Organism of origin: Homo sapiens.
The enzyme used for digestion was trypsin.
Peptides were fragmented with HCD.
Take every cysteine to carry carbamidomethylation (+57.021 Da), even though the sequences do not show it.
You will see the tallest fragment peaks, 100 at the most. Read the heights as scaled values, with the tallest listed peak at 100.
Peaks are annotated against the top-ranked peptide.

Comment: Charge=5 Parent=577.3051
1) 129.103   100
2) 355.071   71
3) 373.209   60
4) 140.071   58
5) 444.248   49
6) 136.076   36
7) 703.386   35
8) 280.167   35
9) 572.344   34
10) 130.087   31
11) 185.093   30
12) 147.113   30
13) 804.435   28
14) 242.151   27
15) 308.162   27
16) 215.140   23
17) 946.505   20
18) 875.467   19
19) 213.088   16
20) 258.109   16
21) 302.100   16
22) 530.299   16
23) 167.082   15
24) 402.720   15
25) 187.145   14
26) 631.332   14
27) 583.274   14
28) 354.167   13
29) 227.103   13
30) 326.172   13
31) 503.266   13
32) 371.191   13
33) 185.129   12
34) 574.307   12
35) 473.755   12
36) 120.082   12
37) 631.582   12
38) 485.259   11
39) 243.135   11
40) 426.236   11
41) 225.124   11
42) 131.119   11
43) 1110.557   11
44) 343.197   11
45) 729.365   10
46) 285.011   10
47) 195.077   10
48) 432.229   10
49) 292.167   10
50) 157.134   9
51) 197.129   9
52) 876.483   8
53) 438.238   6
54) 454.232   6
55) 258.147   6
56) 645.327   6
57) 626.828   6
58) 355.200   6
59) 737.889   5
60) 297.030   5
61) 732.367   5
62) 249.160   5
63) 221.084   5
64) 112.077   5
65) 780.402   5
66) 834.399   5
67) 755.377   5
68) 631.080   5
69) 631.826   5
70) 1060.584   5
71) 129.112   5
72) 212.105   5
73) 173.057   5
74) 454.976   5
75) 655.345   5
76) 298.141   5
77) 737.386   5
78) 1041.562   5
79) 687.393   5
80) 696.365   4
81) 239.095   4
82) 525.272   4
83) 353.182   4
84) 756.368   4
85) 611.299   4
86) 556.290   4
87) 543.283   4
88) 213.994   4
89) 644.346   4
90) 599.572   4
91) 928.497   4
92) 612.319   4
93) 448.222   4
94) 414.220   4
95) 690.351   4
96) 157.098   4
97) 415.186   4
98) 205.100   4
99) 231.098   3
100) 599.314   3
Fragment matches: y1 147.113 | y3 373.209 | y4 444.248 | y5 572.344 | y6 703.386 | y7 804.435 | y7^2 402.720 | y8 875.467 | y8^2 438.238 | y9 946.505 | y9^2 473.755 | y10^2 530.299 | y14^2 737.386 | b2 231.098 | b8^2 503.266 | y1-H2O 129.103 | y1-NH3 130.087 | y2-H2O 258.147 | y3-H2O 355.200 | y4-H2O 426.236 | y9-H2O 928.497 | b2-H2O 213.088 | b3-H2O 326.172 | b4-H2O 454.232 | b5-H2O 583.274 | b6-H2O 696.365 | int(APE) 298.141 | int(GDE) 302.100 | int(TLQ) 343.197 | int(LQE-H2O) 353.182 | int(LQE) 371.191 | int(GDEI) 415.186 | int(ATMK) 432.229 | int(FKGD) 448.222 | imm. F 120.082 | imm. Y 136.076 | y14^2 M+1 737.889
Peptide matches:
#1 ETLQELYKEFKGDEILAATMKAPEK, near certain, 99%
PTMs: none
Chemical formula: C129H208N30O42S
Calculated monoisotopic mass: 2881.4783 Da
Mass error: +3.7 ppm
Explained intensity: 50%
Protein match: RING-type E3 ubiquitin-protein ligase PPIL2 (PPIL2, Q13356)